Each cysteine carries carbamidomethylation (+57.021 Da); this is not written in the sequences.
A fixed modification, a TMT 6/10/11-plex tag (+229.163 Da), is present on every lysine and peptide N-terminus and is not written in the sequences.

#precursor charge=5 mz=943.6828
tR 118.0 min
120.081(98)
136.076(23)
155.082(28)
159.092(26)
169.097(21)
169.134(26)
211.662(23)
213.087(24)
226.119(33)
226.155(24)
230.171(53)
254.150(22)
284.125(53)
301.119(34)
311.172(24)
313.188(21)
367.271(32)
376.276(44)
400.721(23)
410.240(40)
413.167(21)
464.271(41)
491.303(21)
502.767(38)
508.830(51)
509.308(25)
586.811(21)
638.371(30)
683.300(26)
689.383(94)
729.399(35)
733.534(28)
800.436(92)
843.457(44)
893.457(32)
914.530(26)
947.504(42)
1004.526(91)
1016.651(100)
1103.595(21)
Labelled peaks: 376.28 -> y1 +K, 893.46 -> y12 2+, 464.27 -> b2 +FS, 689.38 -> b4 +PQ, 843.46 -> b6 +PG, 254.15 -> internal PGV, 284.13 -> internal PAD, 313.19 -> internal GAAI, 413.17 -> internal PADE, 120.08 -> imm. F, 136.08 -> imm. Y, 159.09 -> imm. W, 230.17 -> whole tag
Putative peptide: FSPQPGVPADEAGAAIAAESSTGTWTTVWTDLLTDMDRYK, 0.60 or none of these, 0.40
Neutral mass: 4713.378 Da

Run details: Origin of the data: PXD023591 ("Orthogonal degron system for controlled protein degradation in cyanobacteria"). The sample comes from Synechococcus elongatus PCC 7942 = FACHB-805. Sample conditions: strain: PCC 7942; method: TMT labelling, nanoLC-MS/MS Q Exactive HF-X, HCD DDA; mixed conditions: uninduced, 2 h induced, 4 h induced degron system (3 replicates each). Digestion protease: trypsin.